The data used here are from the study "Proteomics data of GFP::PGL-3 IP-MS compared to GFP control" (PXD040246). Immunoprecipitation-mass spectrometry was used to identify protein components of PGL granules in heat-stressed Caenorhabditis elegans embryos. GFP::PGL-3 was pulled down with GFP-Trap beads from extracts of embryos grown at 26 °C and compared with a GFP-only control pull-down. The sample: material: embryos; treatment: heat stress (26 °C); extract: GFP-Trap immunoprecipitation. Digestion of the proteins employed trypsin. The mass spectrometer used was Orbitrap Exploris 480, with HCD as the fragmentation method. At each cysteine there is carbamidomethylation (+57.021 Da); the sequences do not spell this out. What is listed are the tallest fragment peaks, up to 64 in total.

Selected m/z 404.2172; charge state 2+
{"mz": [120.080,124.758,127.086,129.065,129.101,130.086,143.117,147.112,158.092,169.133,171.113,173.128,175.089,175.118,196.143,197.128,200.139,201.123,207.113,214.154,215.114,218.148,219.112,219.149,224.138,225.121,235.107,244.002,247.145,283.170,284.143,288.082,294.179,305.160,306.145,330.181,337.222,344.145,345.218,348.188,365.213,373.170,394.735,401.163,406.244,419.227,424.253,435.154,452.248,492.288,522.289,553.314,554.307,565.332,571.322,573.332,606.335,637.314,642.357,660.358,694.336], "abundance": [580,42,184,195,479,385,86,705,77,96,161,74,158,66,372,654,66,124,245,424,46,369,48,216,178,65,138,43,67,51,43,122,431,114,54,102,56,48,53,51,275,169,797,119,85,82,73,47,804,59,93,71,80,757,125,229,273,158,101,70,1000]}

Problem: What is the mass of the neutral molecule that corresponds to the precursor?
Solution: Take the m/z, subtract 1.00728, multiply what remains by 2, and you get 806.420 Da.

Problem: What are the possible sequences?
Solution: LGDDIFK (confident)

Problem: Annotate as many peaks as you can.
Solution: y1 +K = 147.112, y2 +F = 294.179, y4 +DI = 522.289, y5 +D = 637.314, y6 +G = 694.336, b2 +LG = 171.113, b4 +DD = 401.163, y1-H2O = 129.101, y1-NH3 = 130.086, a2 = 143.117, a4 = 373.170, internal-GDD = 288.082, internal-DDI = 344.145, Imm-F = 120.080

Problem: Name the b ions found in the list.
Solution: b2 and b4.

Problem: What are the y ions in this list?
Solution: y1, y2, y4, y5 and y6.

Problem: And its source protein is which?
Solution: Intracellular phospholipase A2 (ipla-2, Q20500), residues 771 to 777.

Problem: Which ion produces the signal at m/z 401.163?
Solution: m/z 401.163 is b4: the first 4 residues (LGDD), charge 1+.